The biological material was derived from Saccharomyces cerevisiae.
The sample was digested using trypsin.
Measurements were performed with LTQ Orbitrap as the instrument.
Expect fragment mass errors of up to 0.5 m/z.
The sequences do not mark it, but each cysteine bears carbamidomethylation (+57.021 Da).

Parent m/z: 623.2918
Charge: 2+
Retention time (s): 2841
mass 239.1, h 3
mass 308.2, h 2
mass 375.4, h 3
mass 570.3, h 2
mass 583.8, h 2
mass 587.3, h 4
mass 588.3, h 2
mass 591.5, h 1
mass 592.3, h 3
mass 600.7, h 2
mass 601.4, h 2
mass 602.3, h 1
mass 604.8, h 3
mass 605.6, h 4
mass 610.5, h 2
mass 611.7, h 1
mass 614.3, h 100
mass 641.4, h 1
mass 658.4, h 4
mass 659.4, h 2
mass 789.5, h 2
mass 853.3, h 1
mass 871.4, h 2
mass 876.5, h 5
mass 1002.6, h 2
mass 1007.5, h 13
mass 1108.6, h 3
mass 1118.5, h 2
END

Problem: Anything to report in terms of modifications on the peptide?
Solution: No modifications to list.

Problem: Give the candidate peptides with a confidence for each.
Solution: HTMSMAPDVTR (confidence 99%)

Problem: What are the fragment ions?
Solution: prec-H2O++ at 614.3, y9 at 1007.5, y8 at 876.5, y5 at 587.3, y6 at 658.4, y3 at 375.4, y10 at 1108.6, b2 at 239.1, y7 at 789.5, b8 at 871.4

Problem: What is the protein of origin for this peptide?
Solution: Origin recognition complex subunit 2 (ORC2, P32833), residues 261 to 271.

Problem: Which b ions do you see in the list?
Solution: b2 and b8.

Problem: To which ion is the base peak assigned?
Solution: The ion prec-H2O++ gives the peak at m/z 614.3; it corresponds to the whole peptide after loss of water.